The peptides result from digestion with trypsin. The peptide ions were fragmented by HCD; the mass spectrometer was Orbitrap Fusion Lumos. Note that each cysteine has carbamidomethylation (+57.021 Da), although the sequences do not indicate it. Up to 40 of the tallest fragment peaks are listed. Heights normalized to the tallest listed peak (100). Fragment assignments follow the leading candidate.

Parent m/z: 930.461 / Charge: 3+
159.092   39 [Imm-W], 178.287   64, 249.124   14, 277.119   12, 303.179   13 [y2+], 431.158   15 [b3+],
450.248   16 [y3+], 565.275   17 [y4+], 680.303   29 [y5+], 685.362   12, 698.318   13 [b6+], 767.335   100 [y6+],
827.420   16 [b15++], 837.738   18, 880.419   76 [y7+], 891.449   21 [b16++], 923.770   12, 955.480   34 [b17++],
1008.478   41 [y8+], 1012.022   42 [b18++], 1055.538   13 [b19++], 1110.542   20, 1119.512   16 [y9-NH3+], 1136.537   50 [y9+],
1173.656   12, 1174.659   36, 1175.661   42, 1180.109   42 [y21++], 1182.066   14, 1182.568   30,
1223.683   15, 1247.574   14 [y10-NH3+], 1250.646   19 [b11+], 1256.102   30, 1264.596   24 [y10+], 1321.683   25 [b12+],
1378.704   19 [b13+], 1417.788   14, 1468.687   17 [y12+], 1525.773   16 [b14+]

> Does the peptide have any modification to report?
No, none.

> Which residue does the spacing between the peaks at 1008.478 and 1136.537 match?
Taking the difference yields 128.059, in agreement with glutamine (Q), residue mass 128.059.

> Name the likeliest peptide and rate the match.
DEWPGIKPDVLAGFQQQLSDDFQR (confident)